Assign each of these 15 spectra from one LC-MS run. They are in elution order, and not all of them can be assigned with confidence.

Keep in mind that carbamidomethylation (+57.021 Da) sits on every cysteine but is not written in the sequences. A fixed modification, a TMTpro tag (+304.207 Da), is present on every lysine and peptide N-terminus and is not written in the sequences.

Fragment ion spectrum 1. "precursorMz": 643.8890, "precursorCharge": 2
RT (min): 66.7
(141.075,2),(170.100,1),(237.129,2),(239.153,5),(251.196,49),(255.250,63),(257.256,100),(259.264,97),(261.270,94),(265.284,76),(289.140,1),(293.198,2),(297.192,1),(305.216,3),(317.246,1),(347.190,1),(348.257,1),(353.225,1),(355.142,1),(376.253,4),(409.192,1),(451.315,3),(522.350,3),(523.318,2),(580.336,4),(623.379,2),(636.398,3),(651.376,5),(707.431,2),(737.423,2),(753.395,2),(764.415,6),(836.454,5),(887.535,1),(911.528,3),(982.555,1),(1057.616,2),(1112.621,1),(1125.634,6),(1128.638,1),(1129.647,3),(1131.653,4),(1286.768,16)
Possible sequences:
#1 AFGANAK	0.90
Matched intensity: 9%; Cleavages seen: 6 of 6; Residues whose order the peaks leave open: none
Interpreted peaks: 348.26 = a1, 376.25 = b1, 451.32 = y1, 522.35 = y2, 523.32 = b2, 580.34 = b3, 623.38 = a4, 636.40 = y3, 651.38 = b4, 707.43 = y4, 836.45 = b6, 911.53 = y6, 1286.77 = precursor

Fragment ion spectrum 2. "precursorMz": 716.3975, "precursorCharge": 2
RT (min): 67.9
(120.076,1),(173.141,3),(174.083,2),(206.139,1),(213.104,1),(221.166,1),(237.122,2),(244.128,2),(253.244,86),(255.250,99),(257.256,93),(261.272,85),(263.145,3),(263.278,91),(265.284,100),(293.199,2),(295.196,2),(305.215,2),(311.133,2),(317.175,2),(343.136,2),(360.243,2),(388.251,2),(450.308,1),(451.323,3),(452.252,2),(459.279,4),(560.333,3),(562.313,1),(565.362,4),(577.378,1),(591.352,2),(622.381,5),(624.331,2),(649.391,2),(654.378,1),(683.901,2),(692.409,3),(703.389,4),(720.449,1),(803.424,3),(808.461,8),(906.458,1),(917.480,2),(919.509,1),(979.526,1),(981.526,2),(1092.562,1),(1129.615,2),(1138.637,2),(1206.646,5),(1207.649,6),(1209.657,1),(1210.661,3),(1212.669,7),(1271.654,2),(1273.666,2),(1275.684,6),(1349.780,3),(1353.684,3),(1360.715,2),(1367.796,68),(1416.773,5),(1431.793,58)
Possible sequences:
#1 M[+15.9949]ATWGNK	0.90
Matched intensity: 11%; Cleavages seen: 5 of 6; Residues whose order the peaks leave open: A2-T3
Interpreted peaks: 305.22 = intact tag, 451.32 = y1, 452.25 = b1, 560.33 = b3-64, 565.36 = y2, 622.38 = y3, 624.33 = b3, 808.46 = y4, 917.48 = b6-64, 1431.79 = precursor

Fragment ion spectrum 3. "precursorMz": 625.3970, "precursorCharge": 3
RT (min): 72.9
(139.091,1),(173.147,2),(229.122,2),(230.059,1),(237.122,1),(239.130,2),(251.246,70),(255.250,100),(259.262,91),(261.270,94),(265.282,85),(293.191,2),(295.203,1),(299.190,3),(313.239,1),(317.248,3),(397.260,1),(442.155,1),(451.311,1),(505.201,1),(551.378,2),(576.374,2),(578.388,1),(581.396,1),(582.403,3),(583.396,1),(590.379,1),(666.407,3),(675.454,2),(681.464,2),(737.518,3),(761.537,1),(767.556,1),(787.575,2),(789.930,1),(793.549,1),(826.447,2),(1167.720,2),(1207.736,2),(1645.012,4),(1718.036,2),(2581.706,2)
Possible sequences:
#1 KVIVCNTK	0.90
Matched intensity: 2%; Cleavages seen: 4 of 7; Residues whose order the peaks leave open: V2-V4, N6-T7
Interpreted peaks: 451.31 = y1, 666.41 = y3, 737.52 = b1, 826.45 = y4

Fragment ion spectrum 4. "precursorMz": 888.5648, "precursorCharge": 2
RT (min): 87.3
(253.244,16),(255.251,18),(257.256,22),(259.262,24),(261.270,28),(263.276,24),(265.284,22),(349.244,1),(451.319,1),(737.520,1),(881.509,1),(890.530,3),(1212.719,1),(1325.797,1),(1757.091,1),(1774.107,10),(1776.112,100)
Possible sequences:
#1 KM[+15.9949]VAASIK	0.40
#2 KFAADAIK	0.25
More than one sequence is compatible with the scan.
Interpreted peaks, taking the likeliest candidate: 451.32 = y1, 737.52 = b1, 1212.72 = b6, 1325.80 = b7, 1776.11 = precursor

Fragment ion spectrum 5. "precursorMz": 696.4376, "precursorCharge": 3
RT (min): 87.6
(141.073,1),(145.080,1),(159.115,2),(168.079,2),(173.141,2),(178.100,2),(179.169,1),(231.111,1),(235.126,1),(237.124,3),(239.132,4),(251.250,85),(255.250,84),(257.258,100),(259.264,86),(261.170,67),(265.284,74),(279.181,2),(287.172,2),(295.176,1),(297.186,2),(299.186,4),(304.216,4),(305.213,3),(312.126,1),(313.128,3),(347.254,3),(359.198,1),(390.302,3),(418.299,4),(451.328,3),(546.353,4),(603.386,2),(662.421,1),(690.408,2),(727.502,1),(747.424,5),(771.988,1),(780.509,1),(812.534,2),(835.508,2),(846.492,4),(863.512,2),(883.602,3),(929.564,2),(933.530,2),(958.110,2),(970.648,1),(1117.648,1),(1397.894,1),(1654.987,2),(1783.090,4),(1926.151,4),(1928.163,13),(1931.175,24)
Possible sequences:
#1 LQGSGVSLASKK	0.90
Matched intensity: 6%; Cleavages seen: 9 of 11; Residues whose order the peaks leave open: L8-A9, S10-K11
Interpreted peaks: 305.21 = intact tag, 390.30 = a1, 418.30 = b1, 451.33 = y1, 546.35 = b2, 603.39 = b3, 662.42 = y7-17^2, 690.41 = b4, 747.42 = b5, 835.51 = y11^2, 846.49 = b6, 933.53 = b7, 970.65 = y3, 1117.65 = b9, 1397.89 = y8

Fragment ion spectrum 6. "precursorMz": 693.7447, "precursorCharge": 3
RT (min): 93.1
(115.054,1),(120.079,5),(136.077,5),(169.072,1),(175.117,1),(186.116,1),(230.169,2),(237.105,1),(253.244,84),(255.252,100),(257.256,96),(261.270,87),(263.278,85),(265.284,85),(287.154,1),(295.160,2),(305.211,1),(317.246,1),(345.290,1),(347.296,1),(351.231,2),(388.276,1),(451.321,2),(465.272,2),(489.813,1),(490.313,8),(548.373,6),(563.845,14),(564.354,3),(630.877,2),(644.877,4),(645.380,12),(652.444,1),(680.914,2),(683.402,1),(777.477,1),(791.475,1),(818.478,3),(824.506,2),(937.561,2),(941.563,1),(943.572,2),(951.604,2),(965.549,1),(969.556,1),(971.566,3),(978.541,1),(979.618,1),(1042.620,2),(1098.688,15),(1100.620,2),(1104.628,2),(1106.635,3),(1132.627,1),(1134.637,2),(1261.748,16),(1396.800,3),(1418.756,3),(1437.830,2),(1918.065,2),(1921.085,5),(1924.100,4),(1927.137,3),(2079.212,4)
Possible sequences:
#1 KLEMATNMTK	0.60
Interpreted peaks: 451.32 = y1, 683.40 = y3, 1396.80 = b7, 2079.21 = precursor

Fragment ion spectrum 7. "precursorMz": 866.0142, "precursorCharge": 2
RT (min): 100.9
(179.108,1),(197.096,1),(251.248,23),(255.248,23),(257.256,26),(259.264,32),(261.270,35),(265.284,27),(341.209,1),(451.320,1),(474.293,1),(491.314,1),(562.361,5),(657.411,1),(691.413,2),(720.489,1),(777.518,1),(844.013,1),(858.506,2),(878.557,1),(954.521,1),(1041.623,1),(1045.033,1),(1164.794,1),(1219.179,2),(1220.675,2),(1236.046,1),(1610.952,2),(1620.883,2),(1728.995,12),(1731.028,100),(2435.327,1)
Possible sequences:
#1 SVAQYTGGIVK	0.90
Matched intensity: 36%; Cleavages seen: 7 of 10; Residues whose order the peaks leave open: S1-V2, G8-V10
Interpreted peaks: 451.32 = y1, 491.31 = b2, 562.36 = b3, 720.49 = y4, 777.52 = y5, 878.56 = y6, 954.52 = b6, 1041.62 = y7, 1731.03 = precursor

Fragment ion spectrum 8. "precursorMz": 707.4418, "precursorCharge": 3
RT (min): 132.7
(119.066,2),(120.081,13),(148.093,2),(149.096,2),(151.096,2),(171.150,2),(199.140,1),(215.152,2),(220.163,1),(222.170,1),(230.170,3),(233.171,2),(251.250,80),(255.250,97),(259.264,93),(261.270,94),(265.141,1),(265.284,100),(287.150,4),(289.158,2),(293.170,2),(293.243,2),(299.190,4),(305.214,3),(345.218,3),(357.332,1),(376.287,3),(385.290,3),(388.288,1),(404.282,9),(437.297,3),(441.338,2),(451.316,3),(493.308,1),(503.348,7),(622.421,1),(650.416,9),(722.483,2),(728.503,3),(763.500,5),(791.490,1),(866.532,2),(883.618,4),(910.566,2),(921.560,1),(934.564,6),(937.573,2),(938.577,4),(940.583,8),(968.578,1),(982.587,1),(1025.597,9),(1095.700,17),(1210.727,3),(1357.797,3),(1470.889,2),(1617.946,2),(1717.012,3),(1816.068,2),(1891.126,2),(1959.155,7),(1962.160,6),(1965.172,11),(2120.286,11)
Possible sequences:
#1 VVFIFDPDKK	0.90
Matched intensity: 16%; Cleavages seen: 8 of 9; Residues whose order the peaks leave open: P7-D8
Interpreted peaks: 120.08 = immonium F, 305.21 = intact tag, 376.29 = a1, 404.28 = b1, 451.32 = y1, 503.35 = b2, 622.42 = a3, 650.42 = b3, 763.50 = b4, 883.62 = y2, 910.57 = b5, 1025.60 = b6, 1095.70 = y4, 1210.73 = y5, 1357.80 = y6, 1470.89 = y7, 1617.95 = y8, 1717.01 = y9, 2120.29 = precursor

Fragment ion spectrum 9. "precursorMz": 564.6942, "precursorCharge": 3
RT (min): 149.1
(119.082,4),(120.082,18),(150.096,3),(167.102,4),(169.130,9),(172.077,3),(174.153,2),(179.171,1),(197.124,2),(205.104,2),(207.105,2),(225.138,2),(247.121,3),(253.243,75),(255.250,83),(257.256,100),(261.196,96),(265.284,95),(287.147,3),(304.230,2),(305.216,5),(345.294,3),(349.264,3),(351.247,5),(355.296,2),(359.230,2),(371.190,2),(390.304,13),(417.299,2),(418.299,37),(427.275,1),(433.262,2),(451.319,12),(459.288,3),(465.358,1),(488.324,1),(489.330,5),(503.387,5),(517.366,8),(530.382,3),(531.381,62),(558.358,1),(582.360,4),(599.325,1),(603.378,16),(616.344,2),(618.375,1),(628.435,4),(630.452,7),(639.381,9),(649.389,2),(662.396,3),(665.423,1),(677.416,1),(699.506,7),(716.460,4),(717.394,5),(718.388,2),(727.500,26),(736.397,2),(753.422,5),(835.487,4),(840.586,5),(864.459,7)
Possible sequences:
#1 LIPVLVNGMK	0.99
Matched intensity: 24%; Cleavages seen: 9 of 9; Residues whose order the peaks leave open: none
Interpreted peaks: 305.22 = intact tag, 390.30 = a1, 418.30 = b1, 451.32 = y1, 503.39 = a2, 531.38 = b2, 582.36 = y2, 628.44 = b3, 639.38 = y3, 699.51 = a4, 727.50 = b4, 736.40 = y4-17, 753.42 = y4, 840.59 = b5
Likely also present: LANILFTQELAR, 3+, precursor 565.00. Ions: 603.38 = b3, 616.34 = y5, 716.46 = b4, 864.46 = y7

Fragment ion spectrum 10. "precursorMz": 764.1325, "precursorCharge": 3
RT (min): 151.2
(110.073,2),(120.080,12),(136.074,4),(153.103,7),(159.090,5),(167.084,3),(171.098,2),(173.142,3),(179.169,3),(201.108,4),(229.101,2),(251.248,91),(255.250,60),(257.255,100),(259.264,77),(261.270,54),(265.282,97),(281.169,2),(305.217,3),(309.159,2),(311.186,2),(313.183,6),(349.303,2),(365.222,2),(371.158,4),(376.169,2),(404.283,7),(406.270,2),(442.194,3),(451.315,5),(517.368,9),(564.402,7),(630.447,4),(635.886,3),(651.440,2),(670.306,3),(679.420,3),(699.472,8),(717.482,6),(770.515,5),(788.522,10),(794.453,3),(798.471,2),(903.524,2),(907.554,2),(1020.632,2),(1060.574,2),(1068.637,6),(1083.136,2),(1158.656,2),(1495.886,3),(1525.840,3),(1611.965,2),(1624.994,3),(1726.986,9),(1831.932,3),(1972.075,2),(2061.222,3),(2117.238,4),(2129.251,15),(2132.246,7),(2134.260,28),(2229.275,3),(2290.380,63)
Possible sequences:
#1 TLFGKDLLDDLK	0.90
Matched intensity: 15%; Cleavages seen: 8 of 11; Residues whose order the peaks leave open: L2-F3, G4-D6
Interpreted peaks: 120.08 = immonium F, 305.22 = intact tag, 406.27 = b1, 451.32 = y1, 564.40 = y2, 635.89 = b6^2, 679.42 = y3, 794.45 = y4, 907.55 = y5, 1020.63 = y6, 1611.97 = b9, 1624.99 = y9, 1726.99 = b10, 2290.38 = precursor

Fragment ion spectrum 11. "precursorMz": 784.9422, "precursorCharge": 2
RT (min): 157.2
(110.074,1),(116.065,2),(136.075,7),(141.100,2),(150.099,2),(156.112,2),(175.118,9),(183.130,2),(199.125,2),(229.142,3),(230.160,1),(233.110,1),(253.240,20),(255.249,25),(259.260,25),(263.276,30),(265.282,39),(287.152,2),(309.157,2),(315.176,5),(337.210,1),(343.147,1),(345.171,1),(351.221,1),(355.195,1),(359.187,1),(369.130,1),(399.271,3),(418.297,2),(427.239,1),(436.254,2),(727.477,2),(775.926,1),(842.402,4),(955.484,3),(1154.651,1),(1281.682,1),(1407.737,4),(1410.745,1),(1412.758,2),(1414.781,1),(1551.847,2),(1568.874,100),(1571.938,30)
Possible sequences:
#1 MYNEIVNLLR	0.90
Matched intensity: 36%; Cleavages seen: 5 of 9; Residues whose order the peaks leave open: Y2-E4, V6-L8
Interpreted peaks: 136.08 = immonium Y, 175.12 = y1, 436.25 = b1, 727.48 = y6, 842.40 = b4, 955.48 = b5, 1281.68 = b8, 1568.87 = precursor

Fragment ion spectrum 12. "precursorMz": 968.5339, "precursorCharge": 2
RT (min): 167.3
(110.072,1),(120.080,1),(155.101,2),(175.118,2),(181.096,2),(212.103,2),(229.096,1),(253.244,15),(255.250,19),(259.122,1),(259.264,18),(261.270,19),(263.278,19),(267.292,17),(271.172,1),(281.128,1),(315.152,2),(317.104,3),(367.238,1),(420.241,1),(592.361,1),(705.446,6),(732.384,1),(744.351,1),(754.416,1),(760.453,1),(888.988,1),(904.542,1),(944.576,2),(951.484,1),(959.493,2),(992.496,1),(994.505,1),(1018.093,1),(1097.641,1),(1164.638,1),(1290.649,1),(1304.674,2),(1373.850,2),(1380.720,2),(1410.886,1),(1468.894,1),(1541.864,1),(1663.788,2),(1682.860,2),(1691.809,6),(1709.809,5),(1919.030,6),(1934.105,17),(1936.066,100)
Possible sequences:
#1 DLLNALPNMFINTR	0.90
Matched intensity: 36%; Cleavages seen: 5 of 13; Residues whose order the peaks leave open: A5-L6, P7-T13
Interpreted peaks: 120.08 = immonium F, 175.12 = y1, 420.24 = b1, 760.45 = b4, 944.58 = b6, 992.50 = y8, 1290.65 = y11, 1936.07 = precursor

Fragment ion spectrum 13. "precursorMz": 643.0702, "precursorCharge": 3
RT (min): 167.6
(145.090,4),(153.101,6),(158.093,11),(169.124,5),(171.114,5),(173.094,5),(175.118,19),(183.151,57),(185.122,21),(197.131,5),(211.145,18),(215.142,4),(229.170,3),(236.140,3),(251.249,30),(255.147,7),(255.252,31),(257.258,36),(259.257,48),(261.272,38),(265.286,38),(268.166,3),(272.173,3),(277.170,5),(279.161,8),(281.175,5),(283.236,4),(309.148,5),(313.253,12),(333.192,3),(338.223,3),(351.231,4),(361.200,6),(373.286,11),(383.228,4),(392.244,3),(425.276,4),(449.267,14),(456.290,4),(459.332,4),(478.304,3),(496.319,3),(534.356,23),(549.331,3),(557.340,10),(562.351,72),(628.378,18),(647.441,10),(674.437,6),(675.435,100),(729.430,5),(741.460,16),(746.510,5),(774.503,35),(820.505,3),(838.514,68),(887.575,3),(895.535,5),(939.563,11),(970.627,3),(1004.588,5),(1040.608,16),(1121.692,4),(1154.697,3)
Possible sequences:
#1 SGLLVLTTPLATLAPR	0.99
Matched intensity: 52%; Cleavages seen: 14 of 15; Residues whose order the peaks leave open: L13-A14
Interpreted peaks: 158.09 = y1-17, 171.11 = internal GL, 175.12 = y1, 211.15 = internal PL, 255.15 = y2-17, 272.17 = y2, 383.23 = internal TPLA, 392.24 = b1, 449.27 = b2, 456.29 = y4, 534.36 = a3, 557.34 = y5, 562.35 = b3, 628.38 = y6, 647.44 = a4, 675.44 = b4, 741.46 = y7, 746.51 = a5, 774.50 = b5, 820.51 = y8-18, 838.51 = y8, 939.56 = y9, 970.63 = b7-18, 1040.61 = y10

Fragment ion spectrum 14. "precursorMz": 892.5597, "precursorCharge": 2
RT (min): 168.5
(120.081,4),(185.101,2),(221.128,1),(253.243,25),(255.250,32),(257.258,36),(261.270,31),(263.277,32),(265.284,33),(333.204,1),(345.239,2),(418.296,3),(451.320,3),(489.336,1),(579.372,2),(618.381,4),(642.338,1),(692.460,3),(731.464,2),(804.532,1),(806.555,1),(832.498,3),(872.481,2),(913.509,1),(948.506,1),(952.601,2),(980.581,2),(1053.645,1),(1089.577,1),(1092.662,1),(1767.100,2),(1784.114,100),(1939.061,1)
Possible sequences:
#1 LAELTFLLQK	0.90
Matched intensity: 38%; Cleavages seen: 8 of 9; Residues whose order the peaks leave open: F6-L7
Interpreted peaks: 120.08 = immonium F, 418.30 = b1, 451.32 = y1, 489.34 = b2, 579.37 = y2, 618.38 = b3, 692.46 = y3, 731.46 = b4, 832.50 = b5, 952.60 = y5, 1053.65 = y6, 1092.66 = b7, 1784.11 = precursor

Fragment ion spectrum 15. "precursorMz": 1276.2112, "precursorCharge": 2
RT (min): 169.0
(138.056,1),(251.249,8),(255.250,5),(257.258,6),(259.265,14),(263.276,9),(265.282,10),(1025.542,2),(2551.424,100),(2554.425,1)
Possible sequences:
#1 TYLDVEPITGFTLQFAK	0.60
Interpreted peaks: 1025.54 = b6, 2551.42 = precursor

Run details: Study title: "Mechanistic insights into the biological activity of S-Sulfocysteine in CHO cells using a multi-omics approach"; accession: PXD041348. The sample was obtained from Cricetulus griseus. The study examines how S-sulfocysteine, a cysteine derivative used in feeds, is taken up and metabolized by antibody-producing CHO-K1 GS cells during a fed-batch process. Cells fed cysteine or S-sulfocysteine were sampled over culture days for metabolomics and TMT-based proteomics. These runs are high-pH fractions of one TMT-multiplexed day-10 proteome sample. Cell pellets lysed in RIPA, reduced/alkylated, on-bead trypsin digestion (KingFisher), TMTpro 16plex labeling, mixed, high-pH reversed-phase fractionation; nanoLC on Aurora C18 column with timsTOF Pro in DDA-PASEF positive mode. Experimental condition: run type: fraction series; strain: CHO-K1 GS; material: cells; extract: tryptic peptides, high pH reversed-phase fraction; fraction: fraction 4. Digestion protease: trypsin. The mass spectrometer was timsTOF Pro.